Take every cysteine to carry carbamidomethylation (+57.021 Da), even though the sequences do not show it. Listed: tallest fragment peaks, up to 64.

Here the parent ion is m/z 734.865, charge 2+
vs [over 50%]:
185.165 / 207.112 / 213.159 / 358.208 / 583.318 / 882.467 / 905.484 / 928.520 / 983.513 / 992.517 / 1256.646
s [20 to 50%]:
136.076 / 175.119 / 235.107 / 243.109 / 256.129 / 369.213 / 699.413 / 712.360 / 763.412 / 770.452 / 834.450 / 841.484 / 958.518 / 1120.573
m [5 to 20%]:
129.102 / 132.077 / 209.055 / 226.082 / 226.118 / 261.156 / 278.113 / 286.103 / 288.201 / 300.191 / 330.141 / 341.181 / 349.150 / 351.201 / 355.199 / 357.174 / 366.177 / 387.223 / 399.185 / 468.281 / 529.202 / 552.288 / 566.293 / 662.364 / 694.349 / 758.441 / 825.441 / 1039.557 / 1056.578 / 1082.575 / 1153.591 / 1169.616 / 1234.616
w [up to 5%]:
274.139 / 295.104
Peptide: AYNQSAATM(+15.99)NLLR
Match probability: 0.99
Mods: oxidation on M9
Elemental formula: C61H101N19O21S
Monoisotopic mass: 1467.7140 Da
Intensity explained: 38%
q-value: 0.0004
Protein match: Phospho-2-dehydro-3-deoxyheptonate aldolase (NAMH_1412, B9L616)
Labelled peaks:
- y9, 992.517
- a2, 207.112
- y8, 905.484
- y9-64, 928.520
- imm(Y), 136.076
- y7, 834.450
- y8-64, 841.484
- y7-64, 770.452
- y6, 763.412
- b2, 235.107
- y1, 175.119
- y6-64, 699.413
- y10, 1120.573
- y5, 662.364
- y2, 288.201
- b3, 349.150
- y10-64, 1056.578
- y11, 1234.616
- int NQS, 330.141

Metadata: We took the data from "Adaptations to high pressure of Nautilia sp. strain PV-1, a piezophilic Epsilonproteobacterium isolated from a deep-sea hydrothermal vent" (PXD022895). Sample: Nautilia sp. PV-1. The study examines how hydrostatic pressure affects protein expression in a piezophilic, thermophilic, chemolithoautotrophic deep-sea vent bacterium. Cells were grown in a high-pressure continuous culture at high pressure (20 MPa) and low pressure, and in low-pressure batch culture, and compared by label-free spectral-counting proteomics with two biological and two technical replicates. The sample: strain: PV-1; material: cells; genome: NZ_CP026530. Protein digestion was performed with trypsin. Acquired on Q Exactive HF.